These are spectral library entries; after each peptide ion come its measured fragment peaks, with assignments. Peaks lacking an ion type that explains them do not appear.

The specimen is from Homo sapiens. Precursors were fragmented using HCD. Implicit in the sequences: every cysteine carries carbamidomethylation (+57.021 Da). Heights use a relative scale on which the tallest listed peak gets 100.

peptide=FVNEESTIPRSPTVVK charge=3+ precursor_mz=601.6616
m/z = 120.081, intensity = 100.0, ann = immonium F
m/z = 129.102, intensity = 23.4, ann = y1-H2O+
m/z = 130.086, intensity = 11.7, ann = y1-NH3+
m/z = 147.112, intensity = 23.5, ann = y1+
m/z = 216.097, intensity = 7.0, ann = internal NE-CO
m/z = 219.149, intensity = 72.4, ann = a2+
m/z = 226.082, intensity = 4.2, ann = internal NE-H2O
m/z = 244.092, intensity = 13.4, ann = internal NE
m/z = 246.180, intensity = 12.1, ann = y2+
m/z = 247.143, intensity = 13.5, ann = b2+
m/z = 373.135, intensity = 6.2, ann = internal NEE
m/z = 442.273, intensity = 3.2, ann = y8++
m/z = 592.854, intensity = 7.5, ann = y11++
m/z = 657.373, intensity = 8.1, ann = y12++
m/z = 721.894, intensity = 5.8, ann = y13++
m/z = 778.916, intensity = 22.3, ann = y14++
m/z = 828.450, intensity = 3.3, ann = y15++
m/z = 883.534, intensity = 15.4, ann = y8+
m/z = 1184.699, intensity = 4.7, ann = y11+
Match confidence: confident, 99%

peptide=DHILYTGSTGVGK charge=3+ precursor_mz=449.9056
m/z = 129.103, intensity = 22.9, ann = y1-H2O+
m/z = 130.087, intensity = 4.1, ann = y1-NH3+
m/z = 136.077, intensity = 80.7, ann = immonium Y
m/z = 147.113, intensity = 10.7, ann = y1+
m/z = 159.078, intensity = 4.0, ann = internal TG
m/z = 186.125, intensity = 10.2, ann = y2-H2O+
m/z = 204.136, intensity = 38.1, ann = y2+
m/z = 253.095, intensity = 65.2, ann = b2+
m/z = 303.204, intensity = 9.5, ann = y3+
m/z = 348.169, intensity = 9.4, ann = b3-H2O+
m/z = 360.226, intensity = 44.4, ann = y4+
m/z = 363.188, intensity = 7.3, ann = b6-H2O++
m/z = 366.180, intensity = 100.0, ann = b3+
m/z = 444.231, intensity = 3.7, ann = p-NH3+++
m/z = 461.276, intensity = 34.0, ann = y5+
m/z = 479.265, intensity = 89.4, ann = b4+
m/z = 548.307, intensity = 38.6, ann = y6+
m/z = 587.319, intensity = 13.8, ann = y7-H2O+
m/z = 605.332, intensity = 56.6, ann = y7+
m/z = 614.336, intensity = 8.2, ann = a5+
m/z = 642.329, intensity = 33.3, ann = b5+
m/z = 688.371, intensity = 3.9, ann = y8-H2O+
m/z = 706.379, intensity = 15.2, ann = y8+
Match confidence: confident, 99%